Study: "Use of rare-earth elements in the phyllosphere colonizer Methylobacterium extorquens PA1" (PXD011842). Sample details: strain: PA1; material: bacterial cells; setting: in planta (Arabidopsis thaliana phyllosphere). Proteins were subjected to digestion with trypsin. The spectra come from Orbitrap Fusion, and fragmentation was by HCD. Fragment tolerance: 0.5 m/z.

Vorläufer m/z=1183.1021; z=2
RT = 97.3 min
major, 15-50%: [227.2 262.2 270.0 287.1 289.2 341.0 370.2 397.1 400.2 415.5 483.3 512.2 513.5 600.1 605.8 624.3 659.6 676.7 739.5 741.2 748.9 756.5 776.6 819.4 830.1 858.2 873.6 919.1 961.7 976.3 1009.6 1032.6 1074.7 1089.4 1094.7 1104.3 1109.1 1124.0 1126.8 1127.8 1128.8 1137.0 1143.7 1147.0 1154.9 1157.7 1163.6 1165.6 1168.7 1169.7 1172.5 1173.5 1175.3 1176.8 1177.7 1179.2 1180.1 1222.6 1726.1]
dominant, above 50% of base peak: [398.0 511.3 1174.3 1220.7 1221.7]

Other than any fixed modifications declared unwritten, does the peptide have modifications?
The answer is no.

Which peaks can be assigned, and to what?
289.2 is y3 +AAK, 659.6 is y6 +QIE, 873.6 is y8 +VD, 1220.7 is y11 +PYS, 976.3 is y17(2+), 287.1 is b3 +QSA, 415.5 is b4 +Q, 756.5 is b7 +LLD, 1032.6 is b9 +FE, 513.5 is y5-H2O, 270.0 is b3-NH3, 397.1 is b4-H2O, 511.3 is b5-NH3, 624.3 is b6-NH3, 739.5 is b7-NH3, 1127.8 is b10-H2O, 1174.3 is prec-H2O(2+), 512.2 is b5-NH3 13C, 1128.8 is b10-H2O 13C, 1221.7 is y11 13C

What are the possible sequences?
- QSAQLLDFEIPYSVDQIEAAK: almost certain, 99%